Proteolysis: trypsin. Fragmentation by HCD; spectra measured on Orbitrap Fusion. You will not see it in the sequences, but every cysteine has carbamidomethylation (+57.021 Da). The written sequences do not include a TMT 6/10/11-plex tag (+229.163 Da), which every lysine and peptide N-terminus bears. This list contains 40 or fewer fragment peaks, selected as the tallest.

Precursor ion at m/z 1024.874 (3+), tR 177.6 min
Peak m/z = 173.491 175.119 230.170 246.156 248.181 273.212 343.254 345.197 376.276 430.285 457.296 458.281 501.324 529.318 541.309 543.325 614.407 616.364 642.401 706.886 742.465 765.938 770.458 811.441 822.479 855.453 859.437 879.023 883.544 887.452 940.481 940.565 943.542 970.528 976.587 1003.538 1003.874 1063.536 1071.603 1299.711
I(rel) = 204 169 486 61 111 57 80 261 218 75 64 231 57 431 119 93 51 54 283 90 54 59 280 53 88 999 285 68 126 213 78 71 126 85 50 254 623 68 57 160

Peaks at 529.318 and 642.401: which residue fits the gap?
It works out to 113.083, which fits leucine or isoleucine (L/I) (residue mass 113.084).

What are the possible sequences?
DLAIQLGMLDPAEKDEQGM(ox)PVTAR [very high]

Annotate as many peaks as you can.
175.119 = y1, 230.170 = tag ion, 246.156 = y2, 345.197 = b1, 430.285 = a2, 458.281 = b2, 501.324 = a3, 529.318 = b3, 543.325 = y5, 614.407 = a4, 642.401 = b4, 742.465 = a5, 770.458 = b5, 811.441 = y8-CH4SO, 855.453 = y14-CH4SO++, 883.544 = b6, 887.452 = y14++, 940.481 = y9-CH4SO, 940.565 = b7, 1003.538 = precursor-CH4SO+++, 1003.874 = precursor-CH4SO+++ M+1, 1071.603 = b8, 1299.711 = b10